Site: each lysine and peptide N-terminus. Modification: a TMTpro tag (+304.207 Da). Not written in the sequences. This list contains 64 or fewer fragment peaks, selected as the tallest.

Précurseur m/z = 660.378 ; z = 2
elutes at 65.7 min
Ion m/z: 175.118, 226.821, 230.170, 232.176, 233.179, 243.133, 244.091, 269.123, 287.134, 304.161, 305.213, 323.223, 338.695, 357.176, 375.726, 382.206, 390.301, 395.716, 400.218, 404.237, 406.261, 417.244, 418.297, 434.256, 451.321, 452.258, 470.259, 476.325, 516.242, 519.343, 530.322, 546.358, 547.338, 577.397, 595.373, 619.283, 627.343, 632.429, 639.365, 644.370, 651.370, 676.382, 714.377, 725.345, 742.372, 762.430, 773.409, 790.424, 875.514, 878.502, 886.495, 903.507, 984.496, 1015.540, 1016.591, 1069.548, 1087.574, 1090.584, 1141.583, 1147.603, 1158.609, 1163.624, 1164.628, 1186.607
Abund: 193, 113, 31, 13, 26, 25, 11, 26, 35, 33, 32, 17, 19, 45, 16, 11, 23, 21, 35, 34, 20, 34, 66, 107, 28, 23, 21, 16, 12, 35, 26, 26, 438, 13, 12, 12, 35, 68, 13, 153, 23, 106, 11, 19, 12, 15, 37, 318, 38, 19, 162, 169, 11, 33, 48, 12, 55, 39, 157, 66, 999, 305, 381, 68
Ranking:
#1 ELENIIER, probability 0.50
#2 ELENLIER, probability 0.50
Leucine and isoleucine cannot be told apart here.
Precursor neutral mass: 1318.741 Da
Marked peaks (top candidate): 175.118 y1 | 287.134 y2-NH3 | 304.161 y2 | 305.213 intact tag | 357.176 internal LEN | 400.218 y3-NH3 | 406.261 a1 | 417.244 y3 | 434.256 b1 | 470.259 internal LENI | 519.343 a2 | 530.322 y4 | 547.338 b2 | 627.343 y5-NH3 | 644.370 y5 | 651.370 p-H2O(2+) | 676.382 b3 | 762.430 a4 | 773.409 y6 | 790.424 b4 | 875.514 a5 | 886.495 y7 | 903.507 b5 | 1016.591 b6

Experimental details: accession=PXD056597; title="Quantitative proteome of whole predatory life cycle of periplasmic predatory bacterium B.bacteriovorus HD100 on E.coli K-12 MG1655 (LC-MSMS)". Organism(s): Bdellovibrio bacteriovorus HD100. Sample details: strain: HD100 and K-12 MG1655; material: cell pellet; genotype: wild type; medium: Ca/HEPES buffer. The protein sample was treated with trypsin for digestion. The spectra were recorded on Orbitrap Fusion Lumos.